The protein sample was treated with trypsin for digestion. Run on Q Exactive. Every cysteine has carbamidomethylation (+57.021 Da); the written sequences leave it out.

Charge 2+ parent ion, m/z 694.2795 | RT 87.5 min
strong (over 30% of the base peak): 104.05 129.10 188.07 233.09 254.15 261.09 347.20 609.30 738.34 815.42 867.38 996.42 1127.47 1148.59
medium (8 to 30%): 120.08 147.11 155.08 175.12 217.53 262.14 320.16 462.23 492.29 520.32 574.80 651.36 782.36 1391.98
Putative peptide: MEMEEEFDATR (prob. 0.99)
Mods: none | Formula: C56H86N14O23S2 | Calculated mass: 1386.5432 Da | Share of listed intensity explained: 59%
Peak annotations: 104.05 imm. M, 120.08 imm. F, 175.12 y1, 233.09 a2, 261.09 b2, 347.20 y3, 462.23 y4, 609.30 y5, 738.34 y6, 867.38 y7, 996.42 y8, 1127.47 y9